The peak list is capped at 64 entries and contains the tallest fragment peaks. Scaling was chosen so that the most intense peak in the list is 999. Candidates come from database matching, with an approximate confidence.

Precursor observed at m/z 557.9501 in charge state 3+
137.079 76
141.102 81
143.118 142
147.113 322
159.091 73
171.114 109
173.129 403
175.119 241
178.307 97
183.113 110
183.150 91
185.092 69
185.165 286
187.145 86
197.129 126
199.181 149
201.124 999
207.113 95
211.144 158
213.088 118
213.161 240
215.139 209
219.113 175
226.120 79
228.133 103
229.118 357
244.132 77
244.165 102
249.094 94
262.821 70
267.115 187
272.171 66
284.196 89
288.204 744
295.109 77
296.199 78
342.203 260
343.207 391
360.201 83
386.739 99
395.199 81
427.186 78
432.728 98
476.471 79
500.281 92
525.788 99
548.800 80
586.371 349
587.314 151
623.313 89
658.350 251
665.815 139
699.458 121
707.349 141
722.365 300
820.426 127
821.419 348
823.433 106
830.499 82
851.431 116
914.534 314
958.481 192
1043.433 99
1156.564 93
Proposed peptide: DLLDKEHYASPDIR
Chance of being right: 99%
Modifications: none
Error: +1.2 ppm
Cleavages seen: 9 of 13
Precursor neutral mass: 1670.828 Da
Assignments: 201.124 a2; 288.204 y2; 229.118 b2; 821.419 y7; 722.365 y12++; 342.203 b3; 658.350 y6; 175.119 y1; 958.481 y8; 587.314 y5; 665.815 y11++; 851.431 b7; 823.433 a7; 500.281 y4

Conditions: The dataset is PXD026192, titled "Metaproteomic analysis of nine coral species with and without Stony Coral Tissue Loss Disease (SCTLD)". Metaproteomic survey of the coral holobiont in nine reef-building coral species sampled as apparently healthy colonies or colonies with Stony Coral Tissue Loss Disease (SCTLD), to find molecular traits of disease progression shared across species. The runs here cover six species. Sample conditions: organism: Pseudodiploria strigosa; material: coral nubbin (tissue with skeleton). Proteolysis: trypsin. Data were collected on Orbitrap Fusion Lumos.